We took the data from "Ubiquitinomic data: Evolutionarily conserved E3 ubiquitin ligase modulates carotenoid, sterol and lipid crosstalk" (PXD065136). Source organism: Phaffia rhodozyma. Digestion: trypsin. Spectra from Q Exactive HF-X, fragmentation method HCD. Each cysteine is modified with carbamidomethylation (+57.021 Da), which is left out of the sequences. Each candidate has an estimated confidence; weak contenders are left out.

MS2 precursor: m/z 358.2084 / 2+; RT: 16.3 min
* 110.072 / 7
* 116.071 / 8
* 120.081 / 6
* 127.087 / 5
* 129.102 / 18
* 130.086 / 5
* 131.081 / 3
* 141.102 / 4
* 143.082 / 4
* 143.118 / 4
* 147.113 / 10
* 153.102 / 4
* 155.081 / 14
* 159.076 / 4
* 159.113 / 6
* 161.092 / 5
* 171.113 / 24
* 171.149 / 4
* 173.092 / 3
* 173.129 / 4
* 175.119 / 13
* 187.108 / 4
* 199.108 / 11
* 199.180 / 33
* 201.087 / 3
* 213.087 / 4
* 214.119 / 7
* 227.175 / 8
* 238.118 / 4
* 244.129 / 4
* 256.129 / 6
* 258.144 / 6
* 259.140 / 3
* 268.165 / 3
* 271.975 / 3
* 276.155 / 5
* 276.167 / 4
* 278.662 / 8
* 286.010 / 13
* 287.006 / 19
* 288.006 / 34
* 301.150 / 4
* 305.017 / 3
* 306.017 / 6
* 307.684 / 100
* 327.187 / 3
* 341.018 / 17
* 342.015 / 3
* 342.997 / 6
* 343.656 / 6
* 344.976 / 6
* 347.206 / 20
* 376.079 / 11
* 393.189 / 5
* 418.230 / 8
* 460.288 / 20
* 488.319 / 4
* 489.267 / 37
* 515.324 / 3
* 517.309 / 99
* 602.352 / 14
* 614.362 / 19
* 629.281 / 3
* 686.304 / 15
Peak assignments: y1 = 175.119, y2 = 276.167, y3 = 347.206, y4 = 460.288, y5 = 517.309, y6 = 614.362, y6++ = 307.684, b2 = 199.108, b3 = 256.129, y2-NH3 = 259.140, b3-H2O = 238.118, a2 = 171.113, internal-PG-CO = 127.087, internal-PG = 155.081, internal-AT = 173.092, internal-PGL = 268.165
Shortlist:
1. TPGLATR (99%)
Theoretical neutral mass: 714.4024 Da; Share of listed intensity explained: 47%; Bond coverage: 6 of 6; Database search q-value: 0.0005; Organism: Phaffia rhodozyma; Order not shown by the fragments: none